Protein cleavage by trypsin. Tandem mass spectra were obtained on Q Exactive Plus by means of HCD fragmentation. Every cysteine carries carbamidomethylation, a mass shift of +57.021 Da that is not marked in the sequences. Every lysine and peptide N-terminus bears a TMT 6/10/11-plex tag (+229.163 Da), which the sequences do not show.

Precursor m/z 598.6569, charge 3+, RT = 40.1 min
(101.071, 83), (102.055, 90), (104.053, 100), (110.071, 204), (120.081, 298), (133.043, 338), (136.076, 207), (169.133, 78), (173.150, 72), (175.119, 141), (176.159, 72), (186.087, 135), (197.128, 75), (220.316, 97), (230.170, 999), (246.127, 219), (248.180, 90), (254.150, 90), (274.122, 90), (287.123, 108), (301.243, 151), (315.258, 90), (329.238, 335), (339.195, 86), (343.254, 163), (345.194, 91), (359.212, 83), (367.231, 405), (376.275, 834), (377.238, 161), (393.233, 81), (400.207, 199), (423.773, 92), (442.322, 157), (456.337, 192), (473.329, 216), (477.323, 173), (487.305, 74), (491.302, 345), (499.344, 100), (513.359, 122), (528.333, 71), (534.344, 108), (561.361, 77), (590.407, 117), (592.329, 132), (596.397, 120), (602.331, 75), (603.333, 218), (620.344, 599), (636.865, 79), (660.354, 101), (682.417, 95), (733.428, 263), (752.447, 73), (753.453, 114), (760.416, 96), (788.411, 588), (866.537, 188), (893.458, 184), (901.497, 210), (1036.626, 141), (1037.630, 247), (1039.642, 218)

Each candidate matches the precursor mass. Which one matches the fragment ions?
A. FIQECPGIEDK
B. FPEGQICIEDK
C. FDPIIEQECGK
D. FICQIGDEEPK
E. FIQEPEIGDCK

FPEGQICIEDK, labeled B. Matched b and y ion counts: 5 for A, 10 for B, 3 for C, 3 for D and 2 for E.

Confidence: very strong, 99%
Ion assignments:
  230.17 tag ion
  376.28 y1
  620.34 y3
  788.41 b5
  491.30 y2
  133.04 immonium C(cam)
  120.08 immonium F
  733.43 y4
  603.33 b3
  901.50 b6
  893.46 y5
  377.24 b1
  660.35 b4
  760.42 a5
  102.06 immonium E
  101.07 immonium Q
  602.33 y3-H2O